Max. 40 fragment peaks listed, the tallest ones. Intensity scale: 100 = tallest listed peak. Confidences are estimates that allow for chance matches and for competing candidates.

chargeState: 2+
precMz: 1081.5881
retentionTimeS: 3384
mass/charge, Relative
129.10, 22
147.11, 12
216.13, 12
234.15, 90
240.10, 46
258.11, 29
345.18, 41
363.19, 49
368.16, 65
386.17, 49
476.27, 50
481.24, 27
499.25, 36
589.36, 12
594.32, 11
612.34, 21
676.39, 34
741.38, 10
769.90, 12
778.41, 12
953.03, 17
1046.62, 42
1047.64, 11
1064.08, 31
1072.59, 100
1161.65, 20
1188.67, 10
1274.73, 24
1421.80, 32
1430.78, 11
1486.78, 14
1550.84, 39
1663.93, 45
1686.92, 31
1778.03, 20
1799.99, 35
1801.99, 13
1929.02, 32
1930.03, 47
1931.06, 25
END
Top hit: EQQLLEFLDRLTSLLESK
Estimated confidence: almost certain
Lower-ranked matches: none
Molecular formula: C96H160N24O32; Error: -0.6 ppm
Fragment assignments:
* 129.10 = y1-H2O
* 147.11 = y1
* 216.13 = y2-H2O
* 234.15 = y2
* 240.10 = b2-H2O
* 258.11 = b2
* 345.18 = y3-H2O
* 363.19 = y3
* 368.16 = b3-H2O
* 386.17 = b3
* 476.27 = y4
* 481.24 = b4-H2O
* 499.25 = b4
* 589.36 = y5
* 594.32 = b5-H2O
* 612.34 = b5
* 676.39 = y6
* 741.38 = b6
* 778.41 = b13-H2O^2+
* 953.03 = y16^2+
* 1046.62 = y9
* 1072.59 = precursor-H2O^2+
* 1161.65 = y10
* 1274.73 = y11
* 1421.80 = y12
* 1486.78 = b12
* 1550.84 = y13
* 1663.93 = y14
* 1686.92 = b14
* 1799.99 = b15
* 1929.02 = b16
* 1930.03 = b16 13C

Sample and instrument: The sample under study is from Homo sapiens. The proteins underwent trypsin digestion. The data were collected using HCD fragmentation.